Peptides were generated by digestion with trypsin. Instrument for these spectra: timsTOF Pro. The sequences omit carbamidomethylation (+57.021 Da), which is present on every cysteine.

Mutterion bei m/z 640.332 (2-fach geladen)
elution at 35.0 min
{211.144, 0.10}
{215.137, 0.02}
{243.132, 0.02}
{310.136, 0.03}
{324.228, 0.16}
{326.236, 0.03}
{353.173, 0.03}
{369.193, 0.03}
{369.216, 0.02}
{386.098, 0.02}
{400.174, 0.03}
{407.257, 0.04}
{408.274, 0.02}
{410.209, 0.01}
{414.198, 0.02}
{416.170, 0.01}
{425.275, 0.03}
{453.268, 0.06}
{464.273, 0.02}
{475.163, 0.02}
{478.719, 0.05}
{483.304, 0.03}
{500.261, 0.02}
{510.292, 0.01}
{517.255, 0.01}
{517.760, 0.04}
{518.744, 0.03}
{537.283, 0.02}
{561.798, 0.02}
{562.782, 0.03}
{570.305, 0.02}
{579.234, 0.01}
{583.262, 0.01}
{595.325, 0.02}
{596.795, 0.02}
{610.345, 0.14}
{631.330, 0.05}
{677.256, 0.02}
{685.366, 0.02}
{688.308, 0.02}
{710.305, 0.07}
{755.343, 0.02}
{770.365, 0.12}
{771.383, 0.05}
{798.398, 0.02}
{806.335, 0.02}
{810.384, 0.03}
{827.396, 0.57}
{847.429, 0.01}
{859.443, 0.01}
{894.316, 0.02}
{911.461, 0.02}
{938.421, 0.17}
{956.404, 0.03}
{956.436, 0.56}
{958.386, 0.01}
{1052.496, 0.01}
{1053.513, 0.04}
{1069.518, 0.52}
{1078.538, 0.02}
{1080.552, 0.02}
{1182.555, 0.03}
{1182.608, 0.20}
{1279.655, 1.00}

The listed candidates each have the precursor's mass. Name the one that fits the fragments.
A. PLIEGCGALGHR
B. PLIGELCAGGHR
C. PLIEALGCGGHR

Option A: PLIEGCGALGHR. Per candidate, the matched b and y ions number 14 for A, 10 for B and 11 for C.

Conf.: 0.99
Explained peaks: 369.193 = y3 +GHR, 610.345 = y6 +GAL, 770.365 = y7 +C, 827.396 = y8 +G, 414.198 = y8(2+), 956.436 = y9 +E, 478.719 = y9(2+), 1069.518 = y10 +I, 1182.608 = y11 +L, 211.144 = b2 +PL, 324.228 = b3 +I, 453.268 = b4 +E, 510.292 = b5 +G, 911.461 = b9, 464.273 = y4-H2O, 810.384 = y8-NH3, 938.421 = y9-H2O, 1052.496 = y10-NH3, 425.275 = a4, 631.330 = p-H2O(2+), 1279.655 = p, 215.137 = IE-CO internal, 243.132 = IE internal